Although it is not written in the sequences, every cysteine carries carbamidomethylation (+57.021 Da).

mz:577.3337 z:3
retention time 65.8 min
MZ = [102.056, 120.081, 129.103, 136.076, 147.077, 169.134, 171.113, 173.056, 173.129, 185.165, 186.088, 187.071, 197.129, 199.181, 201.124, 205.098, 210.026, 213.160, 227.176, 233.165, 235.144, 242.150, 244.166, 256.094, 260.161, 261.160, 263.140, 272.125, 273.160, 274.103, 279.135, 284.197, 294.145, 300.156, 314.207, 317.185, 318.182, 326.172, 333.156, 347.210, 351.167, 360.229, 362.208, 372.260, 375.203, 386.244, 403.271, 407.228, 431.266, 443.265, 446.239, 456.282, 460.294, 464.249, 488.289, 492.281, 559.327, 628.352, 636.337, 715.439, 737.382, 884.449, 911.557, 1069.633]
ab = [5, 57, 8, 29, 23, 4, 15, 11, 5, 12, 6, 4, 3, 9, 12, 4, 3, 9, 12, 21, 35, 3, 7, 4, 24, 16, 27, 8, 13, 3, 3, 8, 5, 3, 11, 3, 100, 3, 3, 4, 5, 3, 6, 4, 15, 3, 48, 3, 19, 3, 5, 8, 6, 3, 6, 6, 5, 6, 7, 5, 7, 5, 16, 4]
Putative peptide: YVVLGESAPVETIKPK
ID confidence: 90%
Close rivals: -
Mods: none
Precursor error: +7.6 ppm
Share of listed intensity explained: 22%
Bonds covered: 8 of 15
Observed mass: 1728.979 Da
Order not fixed by the main ion series: Y1-V2, G5-E6, S7-A8, P9-V10, E11-I13, P15-K16
Peak assignments:
102.056,imm(E)
129.103,y1-18
136.076,imm(Y)
235.144,a2
244.166,y2
263.140,b2
362.208,b3
372.260,y3
456.282,y8(2+)
628.352,y12(2+)
715.439,y6
911.557,y8
1069.633,y10

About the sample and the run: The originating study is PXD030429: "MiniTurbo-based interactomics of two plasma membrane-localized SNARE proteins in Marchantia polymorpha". Sample source (organism): Marchantia polymorpha. The proteins had been digested by trypsin. Tandem mass spectra were obtained on Q Exactive by means of HCD fragmentation.